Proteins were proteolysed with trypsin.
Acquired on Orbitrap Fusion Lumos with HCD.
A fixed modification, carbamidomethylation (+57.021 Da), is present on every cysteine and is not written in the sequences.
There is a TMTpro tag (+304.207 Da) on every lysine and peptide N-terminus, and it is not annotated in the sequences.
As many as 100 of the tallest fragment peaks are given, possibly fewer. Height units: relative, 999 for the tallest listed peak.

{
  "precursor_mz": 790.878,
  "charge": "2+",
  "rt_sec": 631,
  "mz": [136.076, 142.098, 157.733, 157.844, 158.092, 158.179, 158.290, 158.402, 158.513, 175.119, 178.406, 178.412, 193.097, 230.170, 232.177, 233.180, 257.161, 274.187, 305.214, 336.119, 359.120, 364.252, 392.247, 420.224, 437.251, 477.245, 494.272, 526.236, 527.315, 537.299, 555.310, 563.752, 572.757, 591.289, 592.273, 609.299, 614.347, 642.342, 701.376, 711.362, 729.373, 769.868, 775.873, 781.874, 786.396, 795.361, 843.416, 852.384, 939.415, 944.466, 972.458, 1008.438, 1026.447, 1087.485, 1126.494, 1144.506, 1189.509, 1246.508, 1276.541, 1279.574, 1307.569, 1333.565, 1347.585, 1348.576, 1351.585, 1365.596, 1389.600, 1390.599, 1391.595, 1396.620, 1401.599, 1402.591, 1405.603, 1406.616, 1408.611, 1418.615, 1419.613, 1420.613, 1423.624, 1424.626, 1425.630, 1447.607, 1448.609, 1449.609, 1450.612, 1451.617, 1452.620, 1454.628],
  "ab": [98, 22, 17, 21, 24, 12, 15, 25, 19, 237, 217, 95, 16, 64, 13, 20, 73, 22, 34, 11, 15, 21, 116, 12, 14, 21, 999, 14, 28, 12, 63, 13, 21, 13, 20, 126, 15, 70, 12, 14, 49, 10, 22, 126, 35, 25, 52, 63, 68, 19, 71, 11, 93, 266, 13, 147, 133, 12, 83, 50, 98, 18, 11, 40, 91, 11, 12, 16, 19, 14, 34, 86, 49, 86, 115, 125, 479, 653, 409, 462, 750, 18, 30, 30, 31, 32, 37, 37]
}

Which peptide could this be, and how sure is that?
1) SYSSGGEDGYVR (firm)

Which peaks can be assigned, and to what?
[(175.119, "y1"), (274.187, "y2"), (437.251, "y3"), (494.272, "y4"), (609.299, "y5"), (795.361, "y7"), (852.384, "y8"), (939.415, "y9"), (1026.447, "y10"), (1189.509, "y11"), (392.247, "b1"), (555.310, "b2"), (642.342, "b3"), (729.373, "b4"), (786.396, "b5"), (843.416, "b6"), (972.458, "b7"), (1087.485, "b8"), (1144.506, "b9"), (1307.569, "b10"), (158.092, "y1-NH3"), (257.161, "y2-NH3"), (420.224, "y3-NH3"), (477.245, "y4-NH3"), (591.289, "y5-H2O"), (592.273, "y5-NH3"), (1008.438, "y10-H2O"), (537.299, "b2-H2O"), (711.362, "b4-H2O"), (1126.494, "b9-H2O"), (364.252, "a1"), (527.315, "a2"), (614.347, "a3"), (701.376, "a4"), (944.466, "a7"), (1279.574, "a10"), (781.874, "parent-H2O 2+"), (336.119, "int(DGY)"), (359.120, "int(GGED)"), (136.076, "immonium Y"), (305.214, "tag ion")]

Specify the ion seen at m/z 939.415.
At m/z 939.415: y9, corresponding to the last 9 residues (SGGEDGYVR), charge 1+.